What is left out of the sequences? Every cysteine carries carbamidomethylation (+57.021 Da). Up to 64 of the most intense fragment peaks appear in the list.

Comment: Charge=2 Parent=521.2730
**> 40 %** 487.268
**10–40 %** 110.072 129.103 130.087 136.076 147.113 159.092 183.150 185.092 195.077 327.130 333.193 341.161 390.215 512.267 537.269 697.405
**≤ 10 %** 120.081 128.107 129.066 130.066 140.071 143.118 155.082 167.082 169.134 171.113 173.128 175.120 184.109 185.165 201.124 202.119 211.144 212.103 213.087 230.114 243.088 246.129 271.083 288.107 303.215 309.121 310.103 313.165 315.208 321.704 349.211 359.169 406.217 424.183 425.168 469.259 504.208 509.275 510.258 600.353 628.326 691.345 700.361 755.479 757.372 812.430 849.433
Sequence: QTDPIPGWK
How sure: confident, 99%
Mods: none
Chemical formula: C48H72N12O14
Theoretical neutral mass: 1040.5291 Da
Matched intensity: 66%
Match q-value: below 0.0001
Neutral mass: 1040.531 Da
Order taken from the database: Q1-T2
What each peak is: 129.10 = y(1)-H2O, 130.09 = y(1)-NH3, 147.11 = y(1), 155.08 = int(PG), 159.09 = imm W, 183.15 = int(PI-CO), 202.12 = a(2), 211.14 = int(PI), 212.10 = b(2)-H2O, 213.09 = b(2)-NH3, 230.11 = b(2), 327.13 = b(3)-H2O, 333.19 = y(2), 341.16 = int(PGW), 390.22 = y(3), 424.18 = b(4)-H2O, 425.17 = b(4)-NH3, 469.26 = y(4)-H2O, 487.27 = y(4), 512.27 = parent-H2O 2+, 537.27 = b(5)-H2O, 600.35 = y(5), 691.35 = b(7)-H2O, 697.41 = y(6), 812.43 = y(7)

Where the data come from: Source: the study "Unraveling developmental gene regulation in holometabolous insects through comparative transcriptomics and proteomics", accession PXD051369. Material from Bombyx mori was analysed. Experimental condition: material: whole animal; time: pupa, day 3 post-pupation; stage: pupa. Enzymatic digestion was performed using trypsin. The measurements used Orbitrap Exploris 480 as the mass spectrometer and HCD for fragmentation.